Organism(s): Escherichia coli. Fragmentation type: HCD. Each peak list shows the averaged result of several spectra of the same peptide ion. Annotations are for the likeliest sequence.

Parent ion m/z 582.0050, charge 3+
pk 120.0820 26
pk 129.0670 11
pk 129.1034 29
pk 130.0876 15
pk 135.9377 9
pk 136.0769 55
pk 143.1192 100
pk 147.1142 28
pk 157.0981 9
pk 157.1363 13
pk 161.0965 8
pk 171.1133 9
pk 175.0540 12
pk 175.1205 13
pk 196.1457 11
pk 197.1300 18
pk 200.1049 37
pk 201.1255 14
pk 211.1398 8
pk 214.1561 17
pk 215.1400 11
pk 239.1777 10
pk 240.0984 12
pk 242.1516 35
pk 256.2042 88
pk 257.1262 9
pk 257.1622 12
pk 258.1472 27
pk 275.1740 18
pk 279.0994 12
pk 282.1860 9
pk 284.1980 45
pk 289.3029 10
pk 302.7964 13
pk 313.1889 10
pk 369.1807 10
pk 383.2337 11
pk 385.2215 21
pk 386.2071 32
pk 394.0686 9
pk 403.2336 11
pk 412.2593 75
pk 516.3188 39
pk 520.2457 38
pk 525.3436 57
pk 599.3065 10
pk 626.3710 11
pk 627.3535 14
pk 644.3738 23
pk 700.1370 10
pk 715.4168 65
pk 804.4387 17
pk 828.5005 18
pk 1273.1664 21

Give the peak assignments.
ion	m/z
y1	147.1142
y2	275.1740
y3	403.2336
y4	516.3188
y5	644.3738
y6	715.4168
y7	828.5005
b1	171.1133
b2	284.1980
b3	412.2593
b4	525.3436
y1-H2O	129.1034
y1-NH3	130.0876
y2-H2O	257.1622
y2-NH3	258.1472
y3-H2O	385.2215
y3-NH3	386.2071
y5-NH3	627.3535
a1	143.1192
a2	256.2042
int AQ	200.1049
int IQ-CO	214.1561
int IQ	242.1516
int QQ	257.1262
int YD	279.0994
int LAQ	313.1889
int QLYD	520.2457
Y immonium	136.0769

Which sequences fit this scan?
1. (cam)-LIQLYDLLAQIQQK: 0.99

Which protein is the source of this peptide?
DNA-binding transcriptional dual regulator ModE (modE, P0A9G8), residues 85 to 98.

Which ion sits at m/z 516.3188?
Identity of m/z 516.3188: y4 - the last 4 residues (IQQK), charge 1+.

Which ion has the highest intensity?
The peak at m/z 143.1192 belongs to a1, i.e. the first residue (L), charge 1+, minus CO.